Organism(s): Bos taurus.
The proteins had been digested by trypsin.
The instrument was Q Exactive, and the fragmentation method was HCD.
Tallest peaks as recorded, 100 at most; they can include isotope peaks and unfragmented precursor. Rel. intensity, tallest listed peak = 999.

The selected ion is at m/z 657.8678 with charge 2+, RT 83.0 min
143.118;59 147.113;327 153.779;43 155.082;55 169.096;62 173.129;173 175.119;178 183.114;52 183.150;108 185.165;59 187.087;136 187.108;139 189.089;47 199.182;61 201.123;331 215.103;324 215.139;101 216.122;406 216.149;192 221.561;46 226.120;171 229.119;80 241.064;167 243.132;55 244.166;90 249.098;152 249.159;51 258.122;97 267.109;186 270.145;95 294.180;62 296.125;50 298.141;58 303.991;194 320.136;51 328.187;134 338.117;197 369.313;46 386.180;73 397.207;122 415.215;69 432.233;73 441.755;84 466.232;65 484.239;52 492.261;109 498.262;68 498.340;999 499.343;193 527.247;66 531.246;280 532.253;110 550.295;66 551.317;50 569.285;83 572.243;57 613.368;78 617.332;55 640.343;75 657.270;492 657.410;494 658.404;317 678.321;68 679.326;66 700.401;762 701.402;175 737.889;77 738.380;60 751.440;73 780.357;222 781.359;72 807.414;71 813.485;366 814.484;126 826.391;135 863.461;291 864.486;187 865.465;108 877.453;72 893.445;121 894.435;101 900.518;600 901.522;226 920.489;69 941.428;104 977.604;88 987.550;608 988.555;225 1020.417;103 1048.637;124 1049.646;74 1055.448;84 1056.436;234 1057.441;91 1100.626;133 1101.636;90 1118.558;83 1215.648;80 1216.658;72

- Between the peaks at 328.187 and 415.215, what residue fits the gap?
  Taking the difference yields 87.028, in agreement with serine (S), residue mass 87.032.

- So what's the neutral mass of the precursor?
  1313.721 Da [(m/z − 1.00728) × 2].

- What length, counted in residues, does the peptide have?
  Length: 12 residues.

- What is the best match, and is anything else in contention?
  {"VDLSSISDPLIR": "99%"}

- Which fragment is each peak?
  {"175.119": "y1", "187.108": "a2", "215.103": "b2", "328.187": "b3", "397.207": "b4-H2O", "415.215": "b4", "441.755": "y8-H2O++", "484.239": "b5-H2O", "498.340": "y4", "499.343": "y4 iso1", "613.368": "y5", "700.401": "y6", "701.402": "y6 iso1", "813.485": "y7", "814.484": "y7 iso1", "900.518": "y8", "901.522": "y8 iso1", "987.550": "y9", "988.555": "y9 iso1", "1100.626": "y10", "1101.636": "y10 iso1"}

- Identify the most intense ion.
  m/z 498.340, ion y4, the last 4 residues (PLIR), charge 1+.